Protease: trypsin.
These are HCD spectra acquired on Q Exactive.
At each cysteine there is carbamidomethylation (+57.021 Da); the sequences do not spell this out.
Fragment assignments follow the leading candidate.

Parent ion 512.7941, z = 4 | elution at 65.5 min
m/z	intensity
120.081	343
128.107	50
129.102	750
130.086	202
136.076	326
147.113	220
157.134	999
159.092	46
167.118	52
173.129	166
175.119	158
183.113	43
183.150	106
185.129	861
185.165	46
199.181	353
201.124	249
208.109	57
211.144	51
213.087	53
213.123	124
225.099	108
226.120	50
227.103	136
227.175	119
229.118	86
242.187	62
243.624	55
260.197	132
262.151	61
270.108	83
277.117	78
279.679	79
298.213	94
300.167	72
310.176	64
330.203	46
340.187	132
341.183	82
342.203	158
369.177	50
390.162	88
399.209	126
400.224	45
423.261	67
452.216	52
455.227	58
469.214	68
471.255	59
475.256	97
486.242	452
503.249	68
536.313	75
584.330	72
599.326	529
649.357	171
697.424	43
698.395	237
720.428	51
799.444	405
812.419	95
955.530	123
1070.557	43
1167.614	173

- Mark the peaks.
  175.12	y1 +R
262.15	y2 +S
399.21	y3 +H
486.24	y4 +S
243.62	y4 2+
599.33	y5 +I
300.17	y5 2+
698.40	y6 +V
799.44	y7 +T
400.22	y7 2+
955.53	y9 +GV
1070.56	y10 +D
1167.61	y11 +P
185.13	b2 +AI
298.21	b3 +L
469.21	y4-NH3
167.12	b2-H2O
157.13	a2
173.13	int(VT-CO)
183.11	int(VT-H2O)
199.18	int(IL-CO)
201.12	int(VT)
213.09	int(PD)
225.10	int(SH)
227.18	int(IL)
229.12	int(LD)
242.19	int(IK)
270.11	int(PDG)
342.20	int(LLD)
369.18	int(PDGV)
455.23	int(KNPD)
471.26	int(DIKN)

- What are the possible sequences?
  AILLDIKNPDGVTVISHSR
Assignment confidence: 0.99
Alternative assignments: none close

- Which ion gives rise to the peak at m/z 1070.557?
  The peak at m/z 1070.557 belongs to y10, i.e. the last 10 residues (DGVTVISHSR), charge 1+.

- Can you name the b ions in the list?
  b2 and b3.

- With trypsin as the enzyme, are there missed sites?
  Yes, 1; the enzyme did not cut after K7.

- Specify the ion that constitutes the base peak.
  For m/z 157.134, the assignment is a2: the first 2 residues (AI), charge 1+, minus CO.